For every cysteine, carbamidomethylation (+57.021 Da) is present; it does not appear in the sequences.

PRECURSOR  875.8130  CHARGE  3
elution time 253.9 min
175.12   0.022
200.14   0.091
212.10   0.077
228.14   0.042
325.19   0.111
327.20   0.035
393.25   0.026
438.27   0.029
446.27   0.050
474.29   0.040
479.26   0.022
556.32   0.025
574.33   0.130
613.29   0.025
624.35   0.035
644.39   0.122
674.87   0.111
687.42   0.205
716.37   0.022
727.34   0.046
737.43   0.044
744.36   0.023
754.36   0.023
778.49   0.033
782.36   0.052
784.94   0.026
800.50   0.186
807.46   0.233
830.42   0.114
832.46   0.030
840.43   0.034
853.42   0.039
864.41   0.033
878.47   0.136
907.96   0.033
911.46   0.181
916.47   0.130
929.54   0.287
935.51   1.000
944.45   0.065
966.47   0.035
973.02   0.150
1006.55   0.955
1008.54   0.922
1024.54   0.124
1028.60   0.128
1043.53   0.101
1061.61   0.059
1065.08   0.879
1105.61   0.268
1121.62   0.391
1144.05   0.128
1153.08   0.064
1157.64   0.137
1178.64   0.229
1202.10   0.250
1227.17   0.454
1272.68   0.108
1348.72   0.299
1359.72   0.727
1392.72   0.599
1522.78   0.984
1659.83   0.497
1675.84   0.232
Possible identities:
1) ATPNLIAIRPADGTEVAGAYAVWLR (prob. 99%)
Theoretical neutral mass: 2624.4075 Da
Backbone bonds with an ion: 16 of 24
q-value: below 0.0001
Order taken from the database: A1-T2, P10-D12, G13-E15, G18-A19, A21-V22, W23-L24
Fragment assignments:
175.12 y1
474.29 y3
644.39 y5
807.46 y6
935.51 y8
1006.55 y9
1105.61 y10
1392.72 y13
1675.84 y16
916.47 y17^2+
973.02 y18^2+
1008.54 y19^2+
1065.08 y20^2+
1121.62 y21^2+
1178.64 y22^2+
1227.17 y23^2+
556.32 y4-17
907.96 y17-17^2+
479.26 b5-18
200.14 internal NL-28
212.10 internal PN
228.14 internal NL
325.19 internal PNL
438.27 internal PNLI

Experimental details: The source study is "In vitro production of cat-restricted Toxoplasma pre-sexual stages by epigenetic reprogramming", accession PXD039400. Organisms in this study: Homo sapiens and Toxoplasma gondii RH. Conditions of this sample: strain: RH AP2XII-1 mAID / AP2XI-2 mAID; material: infected human foreskin fibroblast cells; genotype: AP2XII-1 and AP2XI-2 conditional double knockdown (auxin-inducible degron); treatment: indole-3-acetic acid (AP2 depletion); time: 48 h; medium: DMEM with 10% fetal bovine serum. Digestion was done with trypsin. For these measurements the instrument was Q Exactive HF.